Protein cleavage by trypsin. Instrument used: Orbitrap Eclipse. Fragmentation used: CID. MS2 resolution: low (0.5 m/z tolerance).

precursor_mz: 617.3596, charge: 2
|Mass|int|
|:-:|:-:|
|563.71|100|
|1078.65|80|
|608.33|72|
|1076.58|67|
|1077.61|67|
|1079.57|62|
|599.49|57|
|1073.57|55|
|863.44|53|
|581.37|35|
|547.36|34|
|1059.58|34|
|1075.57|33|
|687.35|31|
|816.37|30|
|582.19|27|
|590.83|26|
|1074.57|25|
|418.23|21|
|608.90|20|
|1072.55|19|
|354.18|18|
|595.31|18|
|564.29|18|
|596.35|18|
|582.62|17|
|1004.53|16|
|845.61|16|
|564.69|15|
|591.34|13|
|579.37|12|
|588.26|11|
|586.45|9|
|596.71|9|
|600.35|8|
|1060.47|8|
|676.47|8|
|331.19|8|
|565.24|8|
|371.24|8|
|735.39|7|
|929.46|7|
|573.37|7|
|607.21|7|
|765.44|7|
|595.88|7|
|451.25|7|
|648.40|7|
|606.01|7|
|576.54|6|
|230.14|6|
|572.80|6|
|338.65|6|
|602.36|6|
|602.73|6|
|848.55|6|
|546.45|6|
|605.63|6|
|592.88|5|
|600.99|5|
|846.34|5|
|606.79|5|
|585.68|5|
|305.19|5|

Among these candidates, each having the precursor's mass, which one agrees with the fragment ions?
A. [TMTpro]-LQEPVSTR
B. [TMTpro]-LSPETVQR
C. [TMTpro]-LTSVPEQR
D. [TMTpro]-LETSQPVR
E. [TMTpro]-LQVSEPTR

The answer is D. b and y ions matched: 4 for A, 4 for B, 4 for C, 10 for D and 4 for E.

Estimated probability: 0.99
Identified fragments: 371.24 [y3]; 586.45 [y5]; 687.35 [y6]; 816.37 [y7]; 418.23 [b1]; 547.36 [b2]; 648.40 [b3]; 735.39 [b4]; 863.44 [b5]; 1059.58 [b7]; 354.18 [y3-17]; 846.34 [b5-17]; 608.33 [precursor-18(2+)]; 1060.47 [b7 13C]